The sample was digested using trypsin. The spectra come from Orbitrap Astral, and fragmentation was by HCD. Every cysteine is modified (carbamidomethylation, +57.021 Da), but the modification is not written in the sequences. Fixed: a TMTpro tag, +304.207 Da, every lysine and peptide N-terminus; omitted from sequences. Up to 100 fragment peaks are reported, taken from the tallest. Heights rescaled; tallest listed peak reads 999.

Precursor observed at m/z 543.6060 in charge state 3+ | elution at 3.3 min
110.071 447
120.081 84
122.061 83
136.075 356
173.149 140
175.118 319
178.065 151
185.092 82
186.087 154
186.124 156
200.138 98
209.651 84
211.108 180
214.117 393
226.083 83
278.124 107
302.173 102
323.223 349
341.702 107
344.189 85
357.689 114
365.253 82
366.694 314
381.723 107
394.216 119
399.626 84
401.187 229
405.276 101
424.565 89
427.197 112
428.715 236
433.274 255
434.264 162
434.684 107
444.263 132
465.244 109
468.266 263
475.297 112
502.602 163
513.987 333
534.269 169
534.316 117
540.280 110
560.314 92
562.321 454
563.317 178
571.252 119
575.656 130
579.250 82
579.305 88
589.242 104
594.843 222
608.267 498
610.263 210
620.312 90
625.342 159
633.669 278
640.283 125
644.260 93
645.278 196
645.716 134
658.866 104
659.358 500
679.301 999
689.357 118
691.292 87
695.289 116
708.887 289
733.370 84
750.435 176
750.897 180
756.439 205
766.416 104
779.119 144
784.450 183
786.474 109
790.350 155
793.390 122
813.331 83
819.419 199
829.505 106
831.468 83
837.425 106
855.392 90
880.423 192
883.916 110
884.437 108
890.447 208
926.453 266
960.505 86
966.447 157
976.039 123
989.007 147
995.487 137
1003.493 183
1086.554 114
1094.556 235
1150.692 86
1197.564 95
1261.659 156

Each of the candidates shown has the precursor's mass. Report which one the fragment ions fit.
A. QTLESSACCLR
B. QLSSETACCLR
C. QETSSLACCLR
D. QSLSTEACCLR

Chosen: C (QETSSLACCLR).

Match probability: 0.99
Labelled peaks: 175.12 = y1, 608.27 = y4, 679.30 = y5, 966.45 = y8, 433.27 = b1, 562.32 = b2, 837.43 = b5, 733.37 = b4-NH3, 819.42 = b5-H2O, 405.28 = a1, 534.32 = a2